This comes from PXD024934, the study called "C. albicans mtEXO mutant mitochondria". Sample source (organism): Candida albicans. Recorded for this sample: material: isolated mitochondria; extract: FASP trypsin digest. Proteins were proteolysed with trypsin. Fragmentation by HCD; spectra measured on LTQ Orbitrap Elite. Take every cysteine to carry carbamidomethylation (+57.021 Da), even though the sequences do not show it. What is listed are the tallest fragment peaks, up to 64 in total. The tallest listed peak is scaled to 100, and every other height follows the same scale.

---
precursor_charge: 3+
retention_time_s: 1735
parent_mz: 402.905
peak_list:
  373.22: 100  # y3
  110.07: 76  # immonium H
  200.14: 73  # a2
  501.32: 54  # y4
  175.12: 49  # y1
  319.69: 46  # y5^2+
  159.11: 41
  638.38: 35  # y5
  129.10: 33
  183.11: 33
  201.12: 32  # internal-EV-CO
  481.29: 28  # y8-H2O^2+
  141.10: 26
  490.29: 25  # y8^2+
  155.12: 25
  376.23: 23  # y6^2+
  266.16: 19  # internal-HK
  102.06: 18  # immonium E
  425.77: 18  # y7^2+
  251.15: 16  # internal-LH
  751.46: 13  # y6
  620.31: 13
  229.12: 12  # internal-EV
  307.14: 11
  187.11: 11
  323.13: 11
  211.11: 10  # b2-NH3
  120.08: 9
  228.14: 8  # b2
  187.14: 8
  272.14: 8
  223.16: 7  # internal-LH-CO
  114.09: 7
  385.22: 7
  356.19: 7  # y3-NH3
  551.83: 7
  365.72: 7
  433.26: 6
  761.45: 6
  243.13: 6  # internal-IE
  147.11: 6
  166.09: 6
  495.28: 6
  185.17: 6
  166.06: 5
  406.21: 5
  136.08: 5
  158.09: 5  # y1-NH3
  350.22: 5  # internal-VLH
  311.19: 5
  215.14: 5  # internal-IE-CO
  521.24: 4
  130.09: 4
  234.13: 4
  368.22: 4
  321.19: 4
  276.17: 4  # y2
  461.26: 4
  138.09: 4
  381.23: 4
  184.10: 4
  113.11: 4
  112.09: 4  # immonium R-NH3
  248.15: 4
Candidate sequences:
* NIEVLHKPTR (very high)
Modified residues: none
Formula: C53H91N17O15
Calculated mass: 1205.6881 Da
Bonds covered: 8 of 9
Protein match: Mitochondrial 54S ribosomal protein IMG1 (CAALFM_C501050CA, A0A1D8PN49)
Residues the ladder does not order: N1-I2